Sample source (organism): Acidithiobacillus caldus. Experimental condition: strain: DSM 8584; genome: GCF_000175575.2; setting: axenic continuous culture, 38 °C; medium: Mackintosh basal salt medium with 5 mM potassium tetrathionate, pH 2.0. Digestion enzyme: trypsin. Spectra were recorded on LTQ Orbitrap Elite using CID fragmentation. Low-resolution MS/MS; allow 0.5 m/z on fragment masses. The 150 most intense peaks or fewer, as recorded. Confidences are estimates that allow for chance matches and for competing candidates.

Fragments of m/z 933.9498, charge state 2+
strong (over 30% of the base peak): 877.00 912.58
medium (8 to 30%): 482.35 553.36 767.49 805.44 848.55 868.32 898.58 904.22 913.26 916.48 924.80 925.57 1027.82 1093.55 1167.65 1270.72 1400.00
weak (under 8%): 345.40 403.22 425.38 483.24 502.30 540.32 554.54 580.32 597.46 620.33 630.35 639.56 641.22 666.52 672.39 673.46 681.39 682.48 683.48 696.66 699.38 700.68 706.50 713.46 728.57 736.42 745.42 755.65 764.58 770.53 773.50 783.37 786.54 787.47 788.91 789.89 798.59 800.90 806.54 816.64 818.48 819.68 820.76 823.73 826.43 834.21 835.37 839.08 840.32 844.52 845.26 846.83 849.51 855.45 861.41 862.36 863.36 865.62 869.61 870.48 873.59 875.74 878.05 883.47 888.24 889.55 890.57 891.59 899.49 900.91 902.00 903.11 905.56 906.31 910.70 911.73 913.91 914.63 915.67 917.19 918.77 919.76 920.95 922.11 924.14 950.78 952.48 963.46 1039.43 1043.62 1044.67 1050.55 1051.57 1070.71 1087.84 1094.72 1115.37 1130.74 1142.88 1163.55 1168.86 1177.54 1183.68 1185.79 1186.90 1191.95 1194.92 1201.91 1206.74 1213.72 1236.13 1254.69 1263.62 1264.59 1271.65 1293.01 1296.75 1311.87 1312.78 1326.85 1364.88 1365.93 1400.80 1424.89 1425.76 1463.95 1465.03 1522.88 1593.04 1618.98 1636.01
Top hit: [Carbamyl]-AGPAQEGWEMTLAHLGR
Est. probability: 85%
Modifications: carbamylation on the N-terminus
Formula: C80H123N25O25S
Error: +0.4 ppm
Bonds covered: 9 of 16
Source protein: Carboxymethylenebutenolidase (BAE27_15515, Q0PL53)
Location: 220-236
Measured neutral mass: 1865.885 Da
Fragment assignments:
y4	482.35
y5	553.36
y6	666.52
y7	767.49
y8	898.58
y10	1213.72
y11	1270.72
y15^2	848.55
y16^2	877.00
b6-17	580.32
b9-17	952.48
prec-18^2	924.80
y4 M+1	483.24
y5 M+1	554.54
y8 M+1	899.49
y11 M+1	1271.65